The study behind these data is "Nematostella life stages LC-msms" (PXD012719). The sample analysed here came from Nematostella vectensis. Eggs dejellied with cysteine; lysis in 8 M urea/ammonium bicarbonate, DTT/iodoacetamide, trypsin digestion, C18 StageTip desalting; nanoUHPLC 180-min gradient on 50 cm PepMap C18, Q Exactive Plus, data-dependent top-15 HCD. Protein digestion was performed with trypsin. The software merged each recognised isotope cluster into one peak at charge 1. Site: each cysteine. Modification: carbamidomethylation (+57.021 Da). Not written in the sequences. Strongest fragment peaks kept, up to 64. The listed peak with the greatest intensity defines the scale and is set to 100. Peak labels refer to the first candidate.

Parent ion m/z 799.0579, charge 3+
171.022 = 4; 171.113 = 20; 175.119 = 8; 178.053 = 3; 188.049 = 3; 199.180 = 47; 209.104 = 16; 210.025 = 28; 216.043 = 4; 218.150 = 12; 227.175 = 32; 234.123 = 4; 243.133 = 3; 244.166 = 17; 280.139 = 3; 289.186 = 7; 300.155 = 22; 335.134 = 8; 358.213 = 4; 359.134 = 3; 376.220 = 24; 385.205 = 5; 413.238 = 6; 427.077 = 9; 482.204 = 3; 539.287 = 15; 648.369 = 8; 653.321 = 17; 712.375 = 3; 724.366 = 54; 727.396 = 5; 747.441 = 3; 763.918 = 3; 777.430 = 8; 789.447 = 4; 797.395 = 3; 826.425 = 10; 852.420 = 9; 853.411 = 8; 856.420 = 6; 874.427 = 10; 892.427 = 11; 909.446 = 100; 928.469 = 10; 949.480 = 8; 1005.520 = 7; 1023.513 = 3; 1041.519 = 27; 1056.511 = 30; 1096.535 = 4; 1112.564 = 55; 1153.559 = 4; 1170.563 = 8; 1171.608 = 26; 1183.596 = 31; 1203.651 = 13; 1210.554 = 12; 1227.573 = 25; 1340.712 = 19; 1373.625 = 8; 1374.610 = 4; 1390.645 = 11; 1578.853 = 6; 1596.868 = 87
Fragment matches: 909.446 is y9, 724.366 is y7, 199.180 is a2, 227.175 is b2, 1056.511 is y10, 1227.573 is y12, 376.220 is y4, 171.113 is int. GI, 653.321 is y6, 539.287 is y5, 218.150 is y2, 1210.554 is y12-NH3, 1390.645 is y13, 892.427 is b9, 874.427 is b9-H2O, 852.420 is y8, 335.134 is int. YGN, 1170.563 is y11, 1373.625 is y13-NH3, 1005.520 is b10, 289.186 is y3, 358.213 is b3, 482.204 is int. YGNF
Assignment: IIMTTSTSGIYGNFGQANYSAAK - 99%
Chemical formula: C105H163N27O35S
Theoretical neutral mass: 2394.1526 Da
Cleavages seen: 15 of 22
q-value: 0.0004
Measured neutral mass: 2394.152 Da